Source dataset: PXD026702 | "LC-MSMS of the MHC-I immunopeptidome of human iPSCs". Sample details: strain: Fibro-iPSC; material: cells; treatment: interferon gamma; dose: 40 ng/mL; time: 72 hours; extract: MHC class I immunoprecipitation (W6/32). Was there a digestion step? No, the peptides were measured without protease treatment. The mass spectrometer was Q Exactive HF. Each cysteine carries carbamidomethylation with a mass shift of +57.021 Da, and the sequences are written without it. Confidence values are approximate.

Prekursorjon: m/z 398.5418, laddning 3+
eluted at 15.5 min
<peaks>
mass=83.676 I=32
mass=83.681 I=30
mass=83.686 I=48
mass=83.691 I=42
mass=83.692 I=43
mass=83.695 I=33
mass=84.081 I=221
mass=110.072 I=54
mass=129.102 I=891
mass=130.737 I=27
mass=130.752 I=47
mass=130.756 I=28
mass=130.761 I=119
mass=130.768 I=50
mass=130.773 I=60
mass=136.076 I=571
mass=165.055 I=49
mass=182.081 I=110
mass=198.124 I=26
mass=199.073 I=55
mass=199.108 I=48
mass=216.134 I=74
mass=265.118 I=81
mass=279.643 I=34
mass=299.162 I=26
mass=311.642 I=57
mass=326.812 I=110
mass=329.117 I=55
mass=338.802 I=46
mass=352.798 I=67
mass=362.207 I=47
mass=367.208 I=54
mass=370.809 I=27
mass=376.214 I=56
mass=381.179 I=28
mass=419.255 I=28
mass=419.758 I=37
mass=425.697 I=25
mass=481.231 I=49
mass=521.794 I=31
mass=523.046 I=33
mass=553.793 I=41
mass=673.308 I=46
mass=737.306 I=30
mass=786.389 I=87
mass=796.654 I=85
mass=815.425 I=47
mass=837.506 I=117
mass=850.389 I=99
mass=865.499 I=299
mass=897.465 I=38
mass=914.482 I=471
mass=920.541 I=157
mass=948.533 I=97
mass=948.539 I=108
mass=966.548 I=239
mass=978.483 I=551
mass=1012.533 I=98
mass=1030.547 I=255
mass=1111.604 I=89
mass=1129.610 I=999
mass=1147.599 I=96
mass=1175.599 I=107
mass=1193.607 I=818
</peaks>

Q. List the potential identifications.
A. SKKIDRHM(ox)Y
Probability: 0.99

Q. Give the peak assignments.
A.
ion	m/z
prec	1193.61
immonium Y	136.08
y7	978.48
y7-CH4SO	914.48
b7	865.50
immonium K-NH3	84.08
a7	837.51
y1	182.08
b8-CH4SO	948.54
y6	850.39
b8	1012.53
y6-CH4SO	786.39
y2-CH4SO	265.12
b2	216.13
y4^2	311.64
y2	329.12
immonium H	110.07
y7-NH3^2	481.23
b2-NH3	199.11
y5-CH4SO	673.31
y8^2	553.79
y4-CH4SO^2	279.64
y8-CH4SO^2	521.79
y5	737.31
b2-H2O	198.12
y6^2	425.70